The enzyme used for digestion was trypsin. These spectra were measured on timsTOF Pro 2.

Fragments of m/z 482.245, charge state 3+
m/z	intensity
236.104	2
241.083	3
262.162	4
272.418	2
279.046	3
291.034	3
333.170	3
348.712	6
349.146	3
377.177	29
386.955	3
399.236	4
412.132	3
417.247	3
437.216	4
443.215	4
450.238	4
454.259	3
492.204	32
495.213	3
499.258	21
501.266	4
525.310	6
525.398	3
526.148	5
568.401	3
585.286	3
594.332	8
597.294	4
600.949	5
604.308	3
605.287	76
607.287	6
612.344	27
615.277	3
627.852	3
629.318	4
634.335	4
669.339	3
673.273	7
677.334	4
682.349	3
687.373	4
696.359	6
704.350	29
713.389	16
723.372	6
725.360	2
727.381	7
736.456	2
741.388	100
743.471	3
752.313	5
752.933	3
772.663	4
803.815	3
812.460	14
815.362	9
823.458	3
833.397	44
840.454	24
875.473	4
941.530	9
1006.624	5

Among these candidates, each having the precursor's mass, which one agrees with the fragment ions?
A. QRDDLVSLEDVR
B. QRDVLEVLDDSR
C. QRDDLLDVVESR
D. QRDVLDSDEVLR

Pick B, QRDVLEVLDDSR. Per candidate, the matched b and y ions number 1 for A, 9 for B, 2 for C and 4 for D.

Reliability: very likely, 90%
Fragment ions:
y(3) 377.177
internal-VLDD 443.215
y(4) 492.204
b(4) 499.258
b(5)-18 594.332
y(5) 605.287
b(5) 612.344
y(6) 704.350
a(6) 713.389
b(6)-18 723.372
b(6) 741.388
a(7) 812.460
y(7) 833.397
b(7) 840.454